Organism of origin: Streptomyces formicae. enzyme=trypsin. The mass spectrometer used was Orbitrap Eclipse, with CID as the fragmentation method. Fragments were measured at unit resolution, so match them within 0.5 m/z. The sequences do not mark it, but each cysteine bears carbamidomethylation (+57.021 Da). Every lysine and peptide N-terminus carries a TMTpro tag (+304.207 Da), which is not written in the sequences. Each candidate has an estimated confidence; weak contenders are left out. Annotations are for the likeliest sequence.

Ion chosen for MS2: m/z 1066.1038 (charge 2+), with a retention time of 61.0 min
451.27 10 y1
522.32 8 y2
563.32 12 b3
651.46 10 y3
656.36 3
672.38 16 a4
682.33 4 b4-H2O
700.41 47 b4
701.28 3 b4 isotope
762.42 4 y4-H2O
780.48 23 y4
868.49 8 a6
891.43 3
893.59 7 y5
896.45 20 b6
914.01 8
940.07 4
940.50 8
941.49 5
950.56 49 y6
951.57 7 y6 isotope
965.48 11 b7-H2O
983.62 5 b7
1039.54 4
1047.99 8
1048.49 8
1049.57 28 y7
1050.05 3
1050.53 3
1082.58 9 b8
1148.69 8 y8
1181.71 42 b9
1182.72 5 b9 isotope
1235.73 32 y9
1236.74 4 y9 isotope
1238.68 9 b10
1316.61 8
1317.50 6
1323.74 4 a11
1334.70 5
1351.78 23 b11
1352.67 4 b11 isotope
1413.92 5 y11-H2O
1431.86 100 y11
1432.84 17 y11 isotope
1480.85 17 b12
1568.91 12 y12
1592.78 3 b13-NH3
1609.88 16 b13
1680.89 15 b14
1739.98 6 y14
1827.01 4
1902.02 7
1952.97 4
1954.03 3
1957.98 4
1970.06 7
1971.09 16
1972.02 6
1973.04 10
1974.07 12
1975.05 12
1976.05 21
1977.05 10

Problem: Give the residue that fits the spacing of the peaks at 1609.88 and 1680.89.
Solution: The interval measures 71.01 and matches alanine (A), residue mass 71.04.

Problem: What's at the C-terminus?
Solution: Lysine, symbol K.

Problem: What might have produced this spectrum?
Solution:
  SGNHPVSVVGIEEAK - secure

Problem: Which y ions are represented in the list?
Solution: y1, y2, y3, y4, y5, y6, y7, y8, y9, y11, y12 and y14.